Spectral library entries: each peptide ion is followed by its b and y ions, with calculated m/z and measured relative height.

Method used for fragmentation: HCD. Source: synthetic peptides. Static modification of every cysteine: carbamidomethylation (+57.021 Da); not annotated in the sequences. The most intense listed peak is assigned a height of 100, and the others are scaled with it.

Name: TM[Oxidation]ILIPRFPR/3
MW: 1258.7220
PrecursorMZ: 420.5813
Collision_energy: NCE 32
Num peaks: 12
175.119 4 y1
249.090 11 b2
272.172 3 y2
336.701 15 y5 2+
362.174 2 b3
393.243 21 y6 2+
419.240 3 y3
449.785 40 y7 2+
506.327 100 y8 2+
579.844 8 y9 2+
672.394 8 y5
785.478 2 y6

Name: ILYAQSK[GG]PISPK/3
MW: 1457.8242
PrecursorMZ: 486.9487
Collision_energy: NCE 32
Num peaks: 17
147.113 12 y1
227.175 28 b2
244.166 39 y2
271.171 8 y5 2+
331.198 40 y3
390.239 5 b3
435.756 4 y7 2+
444.282 4 y4
461.276 4 b4
499.785 6 y8 2+
535.304 10 y9 2+
541.334 100 y5
616.835 13 y10 2+
783.472 14 y6
870.504 43 y7
998.563 18 y8
1069.600 20 y9

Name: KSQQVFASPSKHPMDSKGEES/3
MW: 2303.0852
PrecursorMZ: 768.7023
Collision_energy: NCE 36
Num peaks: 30
106.050 12 y1
216.134 39 b2
235.092 7 y2
344.193 9 b3
364.135 4 y3
472.251 9 b4
490.205 19 y9 2+
549.251 19 y5
558.735 26 y10 2+
571.320 30 b5
636.284 39 y6
663.352 19 b12 2+
714.825 18 y13 2+
718.388 14 b6
751.310 23 y7
758.341 7 y14 2+
789.425 16 b7
793.859 7 y15 2+
834.912 11 b15 2+
867.394 23 y16 2+
876.457 28 b8
878.428 12 b16 2+
882.351 18 y8
916.928 7 y17 2+
979.404 100 y9
1060.542 7 b10
1088.502 7 y20 2+
1116.463 14 y10
1188.637 14 b11
1428.642 5 y13

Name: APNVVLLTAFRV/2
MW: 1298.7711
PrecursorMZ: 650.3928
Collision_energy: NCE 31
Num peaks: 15
169.097 13 b2
283.140 23 b3
382.208 41 b4
421.256 6 y3
481.277 18 b5
492.293 14 y4
593.341 40 y5
594.361 11 b6
614.874 11 y11 2+
706.425 50 y6
707.445 19 b7
819.509 100 y7
918.577 99 y8
1017.646 26 y9
1131.688 35 y10

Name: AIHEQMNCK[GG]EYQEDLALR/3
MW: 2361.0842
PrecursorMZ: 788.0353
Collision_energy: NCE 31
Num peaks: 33
175.119 19 y1
185.128 4 b2
288.203 10 y2
322.187 35 b3
359.240 19 y3
422.730 2 y7 2+
451.230 18 b4
472.324 35 y4
504.261 3 y8 2+
579.289 23 b5
587.351 36 y5
613.774 6 b9 2+
678.295 8 b10 2+
689.852 7 y10 2+
710.329 20 b6
716.394 67 y6
759.827 7 b11 2+
769.867 9 y11 2+
824.372 26 b7
826.888 5 y12 2+
844.452 78 y7
892.409 5 y13 2+
945.891 4 b14 2+
956.438 7 y14 2+
984.403 24 b8
1002.433 12 b15 2+
1007.516 100 y8
1020.959 4 y15 2+
1089.489 13 y16 2+
1136.558 58 y9
1226.541 3 b9
1355.583 5 b10
1378.696 4 y10

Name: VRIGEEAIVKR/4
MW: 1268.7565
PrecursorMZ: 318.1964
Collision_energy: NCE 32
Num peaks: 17
175.119 63 y1
201.645 4 y3 2+
239.154 94 y6 3+
256.177 34 b2
258.187 6 y4 2+
293.705 7 y5 2+
303.214 45 y2
358.227 2 y6 2+
369.261 2 b3
402.282 100 y3
426.282 12 b4
515.366 42 y4
555.325 5 b5
586.404 31 y5
684.367 5 b6
715.446 11 y6
901.510 2 y8

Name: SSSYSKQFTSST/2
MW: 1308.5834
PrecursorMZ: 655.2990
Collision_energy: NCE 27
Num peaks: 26
120.066 46 y1
175.071 79 b2
207.098 100 y2
262.103 16 b3
294.130 30 y3
395.177 24 y4
425.167 9 b4
458.214 5 b8 2+
508.738 24 b9 2+
512.199 13 b5
524.751 6 y9 2+
542.246 12 y5
552.254 11 b10 2+
568.267 8 y10 2+
595.770 9 b11 2+
640.294 12 b6
670.304 9 y6
768.352 36 b7
798.399 35 y7
885.431 92 y8
915.421 62 b8
1016.468 75 b9
1048.495 36 y9
1103.500 56 b10
1135.527 44 y10
1190.532 10 b11

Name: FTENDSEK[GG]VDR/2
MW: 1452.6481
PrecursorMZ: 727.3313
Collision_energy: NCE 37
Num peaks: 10
175.119 78 y1
249.123 25 b2
290.146 32 y2
389.214 40 y3
631.352 41 y4
760.395 25 y5
847.427 100 y6
962.454 77 y7
1076.497 97 y8
1205.539 70 y9

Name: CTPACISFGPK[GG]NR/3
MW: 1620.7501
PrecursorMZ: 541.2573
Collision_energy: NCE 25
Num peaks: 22
175.119 4 y1
262.086 24 b2
289.162 3 y2
314.680 11 y4 2+
343.191 16 y5 2+
416.725 8 y6 2+
430.175 2 b4
460.241 2 y7 2+
531.300 2 y3
590.206 9 b5
596.798 7 y9 2+
628.353 22 y4
632.317 3 y10 2+
680.843 100 y11 2+
685.374 33 y5
703.290 3 b6
731.367 2 y12 2+
790.322 4 b7
832.442 17 y6
919.474 19 y7
1032.558 4 y8
1192.589 3 y9

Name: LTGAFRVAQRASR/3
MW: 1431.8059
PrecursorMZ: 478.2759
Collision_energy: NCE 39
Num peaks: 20
175.119 83 y1
215.139 38 b2
245.148 7 y4 2+
262.151 17 y2
309.178 7 y5 2+
333.188 38 y3
344.696 10 y6 2+
394.230 28 y7 2+
472.281 66 y8 2+
545.815 7 y9 2+
550.820 14 b10 2+
581.334 7 y10 2+
586.338 7 b11 2+
609.844 72 y11 2+
617.348 10 y5
629.854 52 b12 2+
646.367 7 b6
660.368 100 y12 2+
688.385 3 y6
745.436 7 b7

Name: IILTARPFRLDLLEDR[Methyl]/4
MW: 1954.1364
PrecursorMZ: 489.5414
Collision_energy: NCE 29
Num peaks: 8
189.135 3 y1
227.175 4 b2
304.162 2 y2
539.302 7 y13 3+
576.997 100 y14 3+
614.691 43 y15 3+
644.356 2 y10 2+
659.372 3 y5

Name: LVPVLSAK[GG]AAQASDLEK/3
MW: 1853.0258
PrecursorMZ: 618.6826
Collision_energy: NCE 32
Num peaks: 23
147.113 18 y1
213.160 45 b2
276.155 18 y2
310.213 43 b3
389.239 26 y3
395.701 5 y7 2+
431.219 2 y8 2+
504.266 15 y4
587.807 26 y10 2+
591.298 47 y5
623.325 19 y11 2+
662.336 100 y6
666.841 33 y12 2+
723.383 41 y13 2+
772.918 11 y14 2+
790.394 56 y7
821.444 40 y15 2+
861.431 82 y8
932.468 86 y9
1174.606 18 y10
1245.643 14 y11
1332.675 26 y12
1445.759 12 y13